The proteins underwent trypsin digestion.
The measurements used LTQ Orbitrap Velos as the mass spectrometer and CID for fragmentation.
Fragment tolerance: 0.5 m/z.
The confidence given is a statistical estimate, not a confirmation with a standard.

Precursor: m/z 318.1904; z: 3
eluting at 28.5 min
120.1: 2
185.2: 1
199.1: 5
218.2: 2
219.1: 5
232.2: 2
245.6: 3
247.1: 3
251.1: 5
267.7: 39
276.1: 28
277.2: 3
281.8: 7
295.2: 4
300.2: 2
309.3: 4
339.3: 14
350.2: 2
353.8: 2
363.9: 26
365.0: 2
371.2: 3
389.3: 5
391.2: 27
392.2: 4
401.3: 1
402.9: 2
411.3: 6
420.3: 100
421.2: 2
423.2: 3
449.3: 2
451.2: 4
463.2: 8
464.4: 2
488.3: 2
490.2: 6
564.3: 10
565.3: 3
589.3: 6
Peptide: LLHVVDTR, probability 0.99
Elemental formula: C42H73N13O12 | Calculated monoisotopic mass: 951.5502 Da | Share of listed intensity explained: 68% | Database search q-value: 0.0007 | Measured neutral mass: 951.549 Da
What each peak is: 276.1 y2 +TR, 391.2 y3 +D, 490.2 y4 +V, 245.6 y4 2+, 589.3 y5 +V, 295.2 y5 2+, 363.9 y6 2+ +H, 420.3 y7 2+ +L, 463.2 b4, 281.8 b5 2+ +V, 339.3 b6 2+ +D, 199.1 a2, 392.2 y3 M+1, 464.4 b4 M+1